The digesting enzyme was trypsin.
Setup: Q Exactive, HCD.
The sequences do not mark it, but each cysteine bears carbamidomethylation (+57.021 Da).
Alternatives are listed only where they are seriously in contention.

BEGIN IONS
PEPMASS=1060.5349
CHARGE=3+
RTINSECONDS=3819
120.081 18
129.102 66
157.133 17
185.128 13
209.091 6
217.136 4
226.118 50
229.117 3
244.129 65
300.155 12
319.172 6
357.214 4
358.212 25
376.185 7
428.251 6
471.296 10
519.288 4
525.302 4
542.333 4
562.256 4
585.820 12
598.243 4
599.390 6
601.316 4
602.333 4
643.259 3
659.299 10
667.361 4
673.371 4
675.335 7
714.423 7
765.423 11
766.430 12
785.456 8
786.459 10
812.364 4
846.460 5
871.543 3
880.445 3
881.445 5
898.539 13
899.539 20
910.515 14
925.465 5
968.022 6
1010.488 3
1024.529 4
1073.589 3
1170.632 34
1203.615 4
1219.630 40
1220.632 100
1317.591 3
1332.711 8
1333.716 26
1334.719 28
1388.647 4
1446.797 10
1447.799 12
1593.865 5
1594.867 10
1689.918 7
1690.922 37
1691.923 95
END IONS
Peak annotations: 1073.589 is y10; 1170.632 is y11 +P; 585.820 is y11++; 562.256 is b5; 675.335 is b6 +L; 1317.591 is b12; 1388.647 is b13 +A; 129.102 is y1-H2O; 925.465 is b9-CH4SO; 120.081 is imm F
Best match: TAEM[Oxidation]LLGEQDNVAFIDFVPGENAETLIVK
Est. probability: 0.60